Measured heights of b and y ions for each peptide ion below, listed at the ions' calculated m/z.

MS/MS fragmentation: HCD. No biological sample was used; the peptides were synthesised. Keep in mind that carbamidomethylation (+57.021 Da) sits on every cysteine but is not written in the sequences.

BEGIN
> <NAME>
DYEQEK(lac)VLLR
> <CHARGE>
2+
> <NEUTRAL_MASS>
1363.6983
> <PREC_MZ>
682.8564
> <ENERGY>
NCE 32
peak_mz	intensity	label
175.119	96	y1
279.098	69	b2
288.203	72	y2
350.739	4	y5^2+
401.287	86	y3
408.140	36	b3
415.261	3	y6^2+
479.290	5	y7^2+
500.355	71	y4
536.199	9	b4
543.811	2	y8^2+
625.343	3	y9^2+
665.241	10	b5
700.472	73	y5
829.514	100	y6
865.357	9	b6
957.573	97	y7
964.426	1	b7
1077.510	1	b8
1086.615	65	y8
1190.594	1	b9
1249.679	1	y9
END

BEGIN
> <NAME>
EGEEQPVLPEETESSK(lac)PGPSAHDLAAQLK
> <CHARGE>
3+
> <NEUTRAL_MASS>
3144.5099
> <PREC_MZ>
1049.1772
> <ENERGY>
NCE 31
peak_mz	intensity	label
147.113	3	y1
187.071	5	b2
260.197	5	y2
316.114	28	b3
388.255	4	y3
445.157	10	b4
459.293	6	y4
483.772	1	y9^2+
530.330	3	y5
573.215	32	b5
575.814	3	y11^2+
604.325	1	y12^2+
643.414	8	y6
652.852	37	y13^2+
670.268	1	b6
752.910	6	y14^2+
769.336	10	b7
839.942	3	y16^2+
882.420	27	b8
895.500	6	y8
954.987	6	y18^2+
966.537	3	y9
1019.508	4	y19^2+
1084.029	3	y20^2+
1132.556	100	y21^2+
1150.621	4	y11
1189.098	17	y22^2+
1207.643	4	y12
1237.558	1	b11
1238.632	3	y23^2+
1287.158	59	y24^2+
1304.696	61	y13
1344.120	2	b25^2+
1379.638	2	b26^2+
1443.667	1	b27^2+
1467.649	1	b13
1504.812	5	y14
1591.844	5	y15
1678.876	2	y16
1807.918	1	y17
1908.966	1	y18
END

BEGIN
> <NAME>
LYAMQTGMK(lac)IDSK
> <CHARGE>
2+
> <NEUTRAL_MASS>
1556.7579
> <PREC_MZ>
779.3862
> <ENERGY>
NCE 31
peak_mz	intensity	label
147.113	25	y1
234.145	36	y2
277.155	100	b2
348.192	77	b3
349.172	75	y3
397.210	1	y6^2+
425.721	2	y7^2+
462.256	28	y4
479.232	8	b4
605.304	6	b10^2+
641.312	2	y11^2+
662.372	19	y5
708.339	2	b6
765.360	1	b7
793.412	7	y6
850.434	25	y7
951.482	27	y8
1079.540	28	y9
1096.517	1	b9
1210.581	7	y10
1281.618	9	y11
END

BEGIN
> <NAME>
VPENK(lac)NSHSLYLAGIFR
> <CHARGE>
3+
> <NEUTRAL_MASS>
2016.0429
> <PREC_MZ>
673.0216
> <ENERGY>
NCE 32
peak_mz	intensity	label
175.119	77	y1
197.128	36	b2
322.187	8	y2
326.171	14	b3
420.242	2	y7^2+
489.736	11	b8^2+
492.293	37	y4
533.252	36	b9^2+
563.330	43	y5
588.830	3	y10^2+
589.794	1	b10^2+
640.330	100	b5
676.414	37	y6
754.373	9	b6
763.386	7	b13^2+
789.425	2	y13^2+
839.477	48	y7
841.405	6	b7
846.447	40	y14^2+
848.439	2	b15^2+
910.968	29	y15^2+
952.561	26	y8
959.495	42	y16^2+
1039.594	33	y9
1176.652	8	y10
1178.580	1	b10
1263.684	2	y11
1341.643	1	b11
END

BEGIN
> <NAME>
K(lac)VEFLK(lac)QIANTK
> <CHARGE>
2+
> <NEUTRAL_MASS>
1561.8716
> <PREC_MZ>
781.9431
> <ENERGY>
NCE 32
peak_mz	intensity	label
147.113	100	y1
300.192	65	b2
362.203	58	y3
429.234	84	b3
433.241	17	y4
546.325	15	y5
567.830	13	y9^2+
576.303	2	b4
658.366	2	b10^2+
674.383	26	y6
874.499	13	y7
889.503	4	b6
987.583	17	y8
1017.562	43	b7
1134.652	10	y9
1263.694	27	y10
1362.763	15	y11
END

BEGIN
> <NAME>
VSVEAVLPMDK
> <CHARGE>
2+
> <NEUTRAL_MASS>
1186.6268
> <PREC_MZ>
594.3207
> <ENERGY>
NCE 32
peak_mz	intensity	label
147.113	100	y1
187.108	31	b2
262.140	13	y2
286.176	7	b3
415.219	1	b4
486.256	8	b5
490.233	65	y4
501.270	1	y9^2+
603.317	17	y5
702.385	9	y6
773.423	32	y7
902.465	26	y8
1001.534	7	y9
1088.566	12	y10
END

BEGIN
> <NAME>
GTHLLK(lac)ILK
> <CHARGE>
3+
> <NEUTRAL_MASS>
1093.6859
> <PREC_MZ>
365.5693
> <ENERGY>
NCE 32
peak_mz	intensity	label
130.602	1	y2^2+
147.113	100	y1
159.076	6	b2
187.144	16	y3^2+
260.197	82	y2
287.202	4	y4^2+
296.135	35	b3
361.713	19	b6^2+
373.281	44	y3
409.219	68	b4
468.816	11	y7^2+
519.340	13	y8^2+
522.303	40	b5
573.397	44	y4
686.481	3	y5
722.420	20	b6
799.565	7	y6
835.504	5	b7
END

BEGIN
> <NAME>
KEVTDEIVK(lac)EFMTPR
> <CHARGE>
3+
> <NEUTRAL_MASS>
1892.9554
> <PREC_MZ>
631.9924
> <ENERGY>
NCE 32
peak_mz	intensity	label
175.119	98	y1
258.145	36	b2
272.172	46	y2
326.168	22	y5^2+
373.219	72	y3
458.261	14	b4
490.747	27	y7^2+
504.260	57	y4
540.281	13	y8^2+
557.803	3	b9^2+
573.288	22	b5
596.823	5	y9^2+
622.324	19	b10^2+
651.328	60	y5
702.330	35	b6
769.382	4	y12^2+
780.371	100	y6
815.415	75	b7
860.429	3	b14^2+
914.483	47	b8
980.487	60	y7
1079.555	10	y8
1243.642	1	b10
1390.710	1	b11
END